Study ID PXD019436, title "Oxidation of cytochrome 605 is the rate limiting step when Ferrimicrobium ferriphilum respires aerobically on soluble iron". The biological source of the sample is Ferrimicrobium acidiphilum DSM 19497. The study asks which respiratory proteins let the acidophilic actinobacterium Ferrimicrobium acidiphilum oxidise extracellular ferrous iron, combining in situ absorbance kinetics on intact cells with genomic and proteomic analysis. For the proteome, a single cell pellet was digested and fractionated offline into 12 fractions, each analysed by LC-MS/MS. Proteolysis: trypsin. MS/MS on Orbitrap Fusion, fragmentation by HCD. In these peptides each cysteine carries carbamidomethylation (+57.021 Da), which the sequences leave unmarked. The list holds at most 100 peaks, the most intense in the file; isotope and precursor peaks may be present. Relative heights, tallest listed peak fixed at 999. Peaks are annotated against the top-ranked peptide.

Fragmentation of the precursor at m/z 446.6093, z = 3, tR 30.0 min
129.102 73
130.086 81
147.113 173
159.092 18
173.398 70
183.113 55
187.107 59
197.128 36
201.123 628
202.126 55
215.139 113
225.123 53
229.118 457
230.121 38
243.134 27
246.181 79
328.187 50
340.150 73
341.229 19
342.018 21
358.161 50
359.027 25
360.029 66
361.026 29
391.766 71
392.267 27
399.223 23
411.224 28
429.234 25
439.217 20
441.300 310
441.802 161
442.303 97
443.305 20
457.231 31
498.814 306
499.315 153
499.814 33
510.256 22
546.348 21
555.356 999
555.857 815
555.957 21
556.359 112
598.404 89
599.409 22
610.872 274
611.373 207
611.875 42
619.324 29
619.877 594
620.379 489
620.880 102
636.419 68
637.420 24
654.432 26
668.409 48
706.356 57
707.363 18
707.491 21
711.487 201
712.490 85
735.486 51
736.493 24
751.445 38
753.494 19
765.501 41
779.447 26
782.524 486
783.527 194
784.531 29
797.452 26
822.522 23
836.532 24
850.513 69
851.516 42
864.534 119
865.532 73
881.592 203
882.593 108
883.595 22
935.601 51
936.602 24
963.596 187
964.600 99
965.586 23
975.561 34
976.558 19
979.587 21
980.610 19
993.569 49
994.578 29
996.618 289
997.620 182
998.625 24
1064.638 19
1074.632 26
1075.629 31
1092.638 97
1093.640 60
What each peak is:
y10²⁺ 555.356
y10²⁺ isotope 555.857
a2 201.123
y11²⁺ 619.877
y11²⁺ isotope 620.379
y7 782.524
b2 229.118
y8²⁺ 441.300
y9²⁺ 498.814
y9 996.618
y11-H2O²⁺ 610.872
y11-H2O²⁺ isotope 611.373
y8 881.592
y6 711.487
y7 isotope 783.527
y9 isotope 997.620
y1 147.113
y8²⁺ isotope 441.802
y9²⁺ isotope 499.315
int EL-CO 215.139
y10²⁺ 2nd isotope 556.359
y8 isotope 882.593
y11²⁺ 2nd isotope 620.880
y8²⁺ 2nd isotope 442.303
b10 1092.638
y5 598.404
y6 isotope 712.490
y1-NH3 130.086
y2 246.181
int ELD-H2O 340.150
y1-H2O 129.102
y7²⁺ 391.766
b10 isotope 1093.640
a2 isotope 202.126
int EL-H2O 225.123
int LDV 328.187
int ELD 358.161
b9 993.569
y11-H2O²⁺ 2nd isotope 611.875
y7-NH3 765.501
b2 isotope 230.121
int PV 197.128
b9-H2O 975.561
y9²⁺ 2nd isotope 499.814
b10-H2O isotope 1075.629
b4 457.231
b9 isotope 994.578
y7 2nd isotope 784.531
int EL 243.134
y7²⁺ isotope 392.267
b10-H2O 1074.632
a4 429.234
y9 2nd isotope 998.625
int LDVA 399.223
y5 isotope 599.409
y8 2nd isotope 883.595
y9-NH3 979.587
y10-H2O²⁺ 546.348
b4-H2O 439.217
int ALR 341.229
b9-H2O isotope 976.558
Interpretation: VELDVALRPVVK
Conf.: 0.99
Lower-ranked matches: -
Elemental formula: C61H108N16O17 | Monoisotopic mass: 1336.8078 Da | Precursor mass error: -1.3 ppm | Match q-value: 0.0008 | Source protein: Trigger factor (tig, A0A0D8FY46) | Species: Ferrimicrobium acidiphilum | Neutral mass: 1336.806 Da | Order not shown by the fragments: R8-P9